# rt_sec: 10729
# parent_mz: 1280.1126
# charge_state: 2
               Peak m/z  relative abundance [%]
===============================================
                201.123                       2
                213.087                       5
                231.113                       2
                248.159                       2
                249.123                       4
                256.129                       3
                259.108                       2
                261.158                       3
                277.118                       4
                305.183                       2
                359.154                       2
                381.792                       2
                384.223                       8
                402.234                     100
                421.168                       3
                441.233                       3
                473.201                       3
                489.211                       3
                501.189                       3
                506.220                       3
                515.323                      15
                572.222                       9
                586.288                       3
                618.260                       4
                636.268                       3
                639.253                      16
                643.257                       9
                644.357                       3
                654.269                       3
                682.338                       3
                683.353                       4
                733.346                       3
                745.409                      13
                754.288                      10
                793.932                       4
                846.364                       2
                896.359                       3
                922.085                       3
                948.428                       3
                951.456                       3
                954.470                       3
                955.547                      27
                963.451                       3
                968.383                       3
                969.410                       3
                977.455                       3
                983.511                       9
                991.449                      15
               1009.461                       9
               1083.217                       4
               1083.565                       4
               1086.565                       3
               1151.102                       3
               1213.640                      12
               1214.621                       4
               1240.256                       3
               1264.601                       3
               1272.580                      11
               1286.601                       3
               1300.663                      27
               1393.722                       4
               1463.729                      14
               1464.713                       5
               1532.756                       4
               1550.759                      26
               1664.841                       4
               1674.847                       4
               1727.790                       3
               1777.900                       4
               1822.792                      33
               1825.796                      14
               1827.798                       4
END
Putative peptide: EFFTEQNLSYSEEPITEIPGTK (very high, 99%)
Formula: C115H171N25O41
Error: +1.6 ppm
Explained intensity: 57%
Bond coverage: 14 of 21
Source protein: Thiopurine S-methyltransferase (TPMT, P51580)
Organism: Homo sapiens
Measured neutral mass: 2558.211 Da
Peak identities: 248.159 y2 | 305.183 y3 | 402.234 y4 | 515.323 y5 | 644.357 y6 | 745.409 y7 | 955.547 y9 | 1213.640 y11 | 1300.663 y12 | 1463.729 y13 | 1550.759 y14 | 1777.900 y16 | 277.118 b2 | 654.269 b5 | 1009.461 b8 | 384.223 y4-H2O | 1532.756 y14-H2O | 259.108 b2-H2O | 636.268 b5-H2O | 991.449 b8-H2O | 249.123 a2 | 201.123 LS internal | 256.129 PGT internal | 359.154 TEQ internal | 441.233 EPIT internal | 473.201 TEQN internal

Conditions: The sample was taken from Homo sapiens. Recorded for this sample: material: peripheral blood mononuclear cell nuclear extract; treatment: none (nuclear proteome); extract: nuclear extract, FASP digest; method: label-free, SAX fractionation; fraction: SAX pH 3. Fragmentation by HCD.